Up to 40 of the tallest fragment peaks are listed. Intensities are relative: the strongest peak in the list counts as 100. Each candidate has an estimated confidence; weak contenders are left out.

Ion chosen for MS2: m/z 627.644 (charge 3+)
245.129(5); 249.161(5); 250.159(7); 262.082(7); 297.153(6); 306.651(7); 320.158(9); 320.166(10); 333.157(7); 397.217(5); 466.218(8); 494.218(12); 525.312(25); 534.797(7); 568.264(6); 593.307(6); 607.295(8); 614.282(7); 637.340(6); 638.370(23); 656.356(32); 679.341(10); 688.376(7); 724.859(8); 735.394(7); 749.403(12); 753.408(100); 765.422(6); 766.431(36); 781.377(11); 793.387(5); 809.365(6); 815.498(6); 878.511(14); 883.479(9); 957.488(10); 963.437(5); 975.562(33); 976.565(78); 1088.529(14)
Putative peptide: TAFIGM[Oxidation]GVMGFPMAGHLK [0.90]
Mods: oxidation on M6
Molecular formula: C85H133N21O21S3
Calculated monoisotopic mass: 1879.9147 Da
Intensity explained: 43%
Cleavages seen: 7 of 17
Protein match: 3-hydroxyisobutyrate dehydrogenase (CCNA_01645, A0A0H3C9X7)
Residues: 3-20
Order not shown by the fragments: T1-F3, G5-V8, G10-F11, A14-K18
Explained peaks: 320.158 [b3], 320.166 [y6-NH3++], 494.218 [PMAGH internal], 525.312 [y5], 607.295 [PMAGHL internal], 656.356 [y6], 724.859 [y14++], 753.408 [y7], 781.377 [y15++], 793.387 [b8], 957.488 [y9], 963.437 [b10-H2O], 1088.529 [y10]

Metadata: The sample under study is from Caulobacter vibrioides NA1000. Sample conditions: strain: NA1000; material: whole cells. The proteins were cleaved with trypsin. Source instrument: timsTOF Pro.